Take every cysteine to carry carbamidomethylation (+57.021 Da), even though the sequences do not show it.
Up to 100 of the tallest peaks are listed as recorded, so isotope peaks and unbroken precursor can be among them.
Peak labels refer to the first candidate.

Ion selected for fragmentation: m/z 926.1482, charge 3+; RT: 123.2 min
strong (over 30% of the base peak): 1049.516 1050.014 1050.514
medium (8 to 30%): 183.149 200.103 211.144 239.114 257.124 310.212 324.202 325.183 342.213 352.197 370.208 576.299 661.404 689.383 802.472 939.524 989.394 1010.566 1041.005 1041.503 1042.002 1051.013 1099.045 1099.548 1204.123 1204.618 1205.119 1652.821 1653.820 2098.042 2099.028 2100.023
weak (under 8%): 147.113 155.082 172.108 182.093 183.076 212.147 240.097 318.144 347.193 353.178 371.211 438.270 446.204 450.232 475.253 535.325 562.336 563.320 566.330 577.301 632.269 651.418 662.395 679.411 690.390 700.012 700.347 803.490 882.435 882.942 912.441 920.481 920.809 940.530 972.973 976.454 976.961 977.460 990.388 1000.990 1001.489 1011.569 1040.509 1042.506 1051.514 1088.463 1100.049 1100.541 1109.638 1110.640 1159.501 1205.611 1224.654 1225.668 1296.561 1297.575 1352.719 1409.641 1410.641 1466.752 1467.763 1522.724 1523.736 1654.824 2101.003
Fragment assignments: y1+ +K at 147.113, y3+ +AE at 347.193, y4+ +Q at 475.253, y5+ +T at 576.299, y6+ +I at 689.383, y7+ +L at 802.472, y8+ +H at 939.524, y9+ +A at 1010.566, y10+ +V at 1109.638, y11+ +D at 1224.654, y12+ +Q at 1352.719, y13+ +N at 1466.752, y15+ +GE at 1652.821, y18++ +GYQ at 1000.990, y19+ +P at 2098.042, y19++ at 1049.516, y20++ +V at 1099.045, y22++ +PL at 1204.123, b2+ +QA at 200.103, b3+ +G at 257.124, b4+ +L at 370.208, b7+ +PLV at 679.411, y16-NH3++ at 882.435, y19-H2O++ at 1040.509, y19-NH3++ at 1041.005, b2-H2O+ at 182.093, b2-NH3+ at 183.076, b3-H2O+ at 239.114, b3-NH3+ at 240.097, b4-H2O+ at 352.197, b4-NH3+ at 353.178, b5-NH3+ at 450.232, b6-H2O+ at 562.336, b6-NH3+ at 563.320, b7-H2O+ at 661.404, b7-NH3+ at 662.395, a2+ at 172.108, a4+ at 342.213, a7+ at 651.418, internal PG at 155.082, internal LP-CO at 183.149, internal LP at 211.144, internal PLV at 310.212, internal PGY at 318.144, internal PGYQ at 446.204, internal PGYQGE at 632.269, internal LP iso1 at 212.147, b4+ iso1 at 371.211, y5+ iso1 at 577.301, y6+ iso1 at 690.390, y16-NH3++ iso1 at 882.942, y8+ iso1 at 940.530, y18++ iso1 at 1001.489, y9+ iso1 at 1011.569, y19-NH3++ iso1 at 1041.503, y19-NH3++ iso2 at 1042.002, y19-NH3++ iso3 at 1042.506, y19++ iso1 at 1050.014, y19++ iso2 at 1050.514, y19++ iso3 at 1051.013, y20++ iso1 at 1099.548, y20++ iso2 at 1100.049, y20++ iso3 at 1100.541, y10+ iso1 at 1110.640, y22++ iso1 at 1204.618, y22++ iso2 at 1205.119, y22++ iso3 at 1205.611, y11+ iso1 at 1225.668, y13+ iso1 at 1467.763, y15+ iso1 at 1653.820, y15+ iso2 at 1654.824
Call: QAGLPLVPGYQGENQDVAHLITQAEK (confidence 0.99)
Formula: C122H194N34O40 | Precursor mass error: +1.3 ppm | Protein's organism: Bdellovibrio bacteriovorus | Measured neutral mass: 2775.423 Da

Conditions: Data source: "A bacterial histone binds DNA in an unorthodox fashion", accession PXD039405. Experimental condition: organism: Bdellovibrio bacteriovorus; material: cells; extract: whole cell extract; method: Q Exactive, HCD, 120 min gradient. Proteolysis: trypsin. Fragmentation | HCD.